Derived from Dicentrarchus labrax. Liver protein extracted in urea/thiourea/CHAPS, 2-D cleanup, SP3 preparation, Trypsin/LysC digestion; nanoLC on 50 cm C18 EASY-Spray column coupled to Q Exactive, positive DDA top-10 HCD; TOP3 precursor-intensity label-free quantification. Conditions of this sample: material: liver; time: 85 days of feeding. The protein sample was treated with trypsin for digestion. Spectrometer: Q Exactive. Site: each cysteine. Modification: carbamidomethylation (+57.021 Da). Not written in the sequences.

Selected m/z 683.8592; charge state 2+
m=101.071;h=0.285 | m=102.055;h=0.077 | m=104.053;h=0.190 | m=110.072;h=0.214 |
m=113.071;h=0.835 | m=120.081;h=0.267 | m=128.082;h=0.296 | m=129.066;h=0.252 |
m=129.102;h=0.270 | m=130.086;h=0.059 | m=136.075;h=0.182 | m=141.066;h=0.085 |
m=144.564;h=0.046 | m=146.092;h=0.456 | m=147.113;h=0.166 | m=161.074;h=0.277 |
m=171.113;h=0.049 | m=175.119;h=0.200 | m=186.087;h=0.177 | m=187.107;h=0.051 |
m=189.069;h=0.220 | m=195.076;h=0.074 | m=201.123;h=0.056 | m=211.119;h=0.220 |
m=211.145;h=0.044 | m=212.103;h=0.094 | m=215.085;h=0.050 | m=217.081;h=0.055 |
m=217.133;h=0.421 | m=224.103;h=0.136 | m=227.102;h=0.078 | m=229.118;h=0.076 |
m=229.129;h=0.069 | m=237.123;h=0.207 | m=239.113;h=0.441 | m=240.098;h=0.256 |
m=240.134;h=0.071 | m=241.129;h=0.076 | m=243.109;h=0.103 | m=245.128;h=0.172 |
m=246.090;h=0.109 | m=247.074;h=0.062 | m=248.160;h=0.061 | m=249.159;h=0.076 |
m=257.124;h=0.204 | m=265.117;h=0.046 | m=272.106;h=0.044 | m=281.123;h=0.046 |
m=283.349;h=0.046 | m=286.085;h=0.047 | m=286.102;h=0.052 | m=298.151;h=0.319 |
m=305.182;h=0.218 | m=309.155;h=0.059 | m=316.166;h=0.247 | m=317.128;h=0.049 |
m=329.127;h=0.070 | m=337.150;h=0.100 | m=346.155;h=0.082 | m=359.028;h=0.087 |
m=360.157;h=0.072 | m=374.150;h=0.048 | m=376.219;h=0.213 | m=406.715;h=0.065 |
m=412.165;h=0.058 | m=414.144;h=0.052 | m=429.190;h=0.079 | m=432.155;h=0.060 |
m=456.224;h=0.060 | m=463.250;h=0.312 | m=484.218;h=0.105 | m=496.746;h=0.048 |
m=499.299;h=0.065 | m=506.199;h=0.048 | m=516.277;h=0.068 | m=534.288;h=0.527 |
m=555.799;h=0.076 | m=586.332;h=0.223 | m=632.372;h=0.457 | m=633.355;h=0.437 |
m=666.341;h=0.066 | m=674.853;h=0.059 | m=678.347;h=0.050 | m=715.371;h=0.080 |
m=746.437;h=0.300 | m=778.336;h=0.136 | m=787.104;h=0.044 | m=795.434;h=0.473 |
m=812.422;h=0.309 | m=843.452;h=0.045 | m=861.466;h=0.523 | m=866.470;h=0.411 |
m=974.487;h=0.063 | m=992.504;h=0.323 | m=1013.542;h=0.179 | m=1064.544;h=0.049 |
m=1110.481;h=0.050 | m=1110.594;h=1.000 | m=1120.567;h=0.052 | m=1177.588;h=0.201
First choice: QQPFAYGSLTVR
Confidence in the match: 99%
Modifications: none; Formula: C62H95N17O18; Calculated monoisotopic mass: 1365.7041 Da; Explained intensity: 30%; Cleavages seen: 6 of 11; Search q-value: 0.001; Organism: Dicentrarchus labrax; Measured neutral mass: 1365.704 Da; Residues the ladder does not order: G7-V11
Fragment assignments:
- a1, 101.07
- imm. F, 120.08
- imm. Y, 136.08
- y1, 175.12
- a2, 229.13
- b2-H2O, 239.11
- b2-NH3, 240.10
- b2, 257.12
- internal-PFA, 316.17
- b3-NH3, 337.15
- b4-NH3, 484.22
- y10++, 555.80
- y6, 632.37
- parent-H2O++, 674.85
- y7, 795.43
- y8, 866.47
- y9, 1013.54
- y10, 1110.59
Apparently also in the isolation window: GMGGAMDLVASAGTK [z=2] - y1 147.11, b2 189.07, b3 246.09, y2 248.16, y3 305.18, b5 374.15, y4 376.22, y5 463.25, y6 534.29, y7 633.36, y8 746.44, y9 861.47, y10 992.50, y12 1120.57, y13 1177.59